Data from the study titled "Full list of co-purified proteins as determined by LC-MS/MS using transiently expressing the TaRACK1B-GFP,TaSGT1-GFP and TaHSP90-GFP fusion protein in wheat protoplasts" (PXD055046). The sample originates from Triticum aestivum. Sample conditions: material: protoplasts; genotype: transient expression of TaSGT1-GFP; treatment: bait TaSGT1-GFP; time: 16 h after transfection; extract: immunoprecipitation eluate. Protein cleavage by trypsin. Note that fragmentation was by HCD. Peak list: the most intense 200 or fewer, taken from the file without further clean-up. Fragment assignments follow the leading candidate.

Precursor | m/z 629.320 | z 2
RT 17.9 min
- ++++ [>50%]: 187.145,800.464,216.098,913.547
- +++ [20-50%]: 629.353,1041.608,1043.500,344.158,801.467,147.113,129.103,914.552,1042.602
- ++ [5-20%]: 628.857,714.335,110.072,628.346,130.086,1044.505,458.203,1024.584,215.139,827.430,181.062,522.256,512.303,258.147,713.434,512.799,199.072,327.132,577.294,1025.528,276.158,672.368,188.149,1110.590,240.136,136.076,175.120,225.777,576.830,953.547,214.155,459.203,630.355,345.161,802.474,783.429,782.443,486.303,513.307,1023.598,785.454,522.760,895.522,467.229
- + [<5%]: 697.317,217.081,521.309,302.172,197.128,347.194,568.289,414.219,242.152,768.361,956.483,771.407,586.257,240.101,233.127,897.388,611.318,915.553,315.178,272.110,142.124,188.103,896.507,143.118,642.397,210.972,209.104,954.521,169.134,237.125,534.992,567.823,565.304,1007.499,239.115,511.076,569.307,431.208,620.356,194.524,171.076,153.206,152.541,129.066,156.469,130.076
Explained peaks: 147.113 [y1 +K]; 276.158 [y2 +E]; 347.194 [y3 +A]; 577.294 [y5 +TE]; 714.335 [y6 +H]; 827.430 [y7 +I]; 414.219 [y7 2+]; 956.483 [y8 +E]; 1043.500 [y9 +S]; 522.256 [y9 2+]; 215.139 [b2 +TI]; 302.172 [b3 +S]; 431.208 [b4 +E]; 129.103 [y1-H2O]; 130.086 [y1-NH3]; 258.147 [y2-H2O]; 697.317 [y6-NH3]; 197.128 [b2-H2O]; 187.145 [a2]; 467.229 [int SEIH]; 110.072 [Imm-H]; 188.149 [a2 isotope]; 522.760 [y9 2+ isotope]; 1044.505 [y9 isotope]
Putative IDs:
- TISEIHTEAEK - near certain
Explained intensity: 32%
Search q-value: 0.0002
Looks chimeric with: SQQISARPIEK/2 at m/z 628.85, with 216.098 [b2]; 344.158 [b3]; 642.397 [y5]; 713.434 [y6]; 800.464 [y7]; 913.547 [y8]; 1041.608 [y9]; 1110.590 [b10]